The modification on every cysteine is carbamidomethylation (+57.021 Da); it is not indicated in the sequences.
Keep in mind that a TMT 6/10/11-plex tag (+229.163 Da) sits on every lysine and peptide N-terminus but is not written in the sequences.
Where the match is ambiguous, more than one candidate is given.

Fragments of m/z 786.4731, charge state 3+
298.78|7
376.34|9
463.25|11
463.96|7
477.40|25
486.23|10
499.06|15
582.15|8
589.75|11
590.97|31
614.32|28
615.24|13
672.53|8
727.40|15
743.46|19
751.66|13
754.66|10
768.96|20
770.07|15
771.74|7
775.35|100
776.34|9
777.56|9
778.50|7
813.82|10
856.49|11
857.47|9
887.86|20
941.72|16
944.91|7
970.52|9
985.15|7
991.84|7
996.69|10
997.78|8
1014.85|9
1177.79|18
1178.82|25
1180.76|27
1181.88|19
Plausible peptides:
1. TLVSLISAYPLGWIHTK - 99%
Elemental formula: C107[13C]8H183N23[15N]2O27 | Monoisotopic mass: 2356.3924 Da | Intensity explained: 44% | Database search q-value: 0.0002 | Protein match: Membrane bound O-acyl transferase family protein (PAPYR_6822, A0ABQ8ULN4) | Organism: Paratrimastix pyriformis | Precursor neutral mass: 2356.397 Da | Stretches of unproven order: T1-L5, S7-A8, P10-L11, G12-W13
Annotated peaks:
m/z 298.78: y3-H2O^2+
m/z 376.34: y1
m/z 477.40: y2
m/z 589.75: b9^2+
m/z 590.97: y8^2+
m/z 614.32: y3
m/z 615.24: y3 13C
m/z 672.53: y9^2+
m/z 727.40: y4
m/z 743.46: b5
m/z 751.66: y11^2+
m/z 856.49: b6
m/z 970.52: y6
m/z 991.84: b16^2+
m/z 1177.79: b9
m/z 1180.76: y8
m/z 1181.88: y8 13C

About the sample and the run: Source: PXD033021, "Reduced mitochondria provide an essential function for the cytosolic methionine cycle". Species sampled: Paratrimastix pyriformis. Recorded for this sample: material: cells; tmt channels: differential centrifugation subcellular fractions (LOPIT). The peptides come from proteins digested with trypsin. Instrument used: Orbitrap Fusion. Fragmentation used: CID. MS2 resolution: low (0.5 m/z tolerance).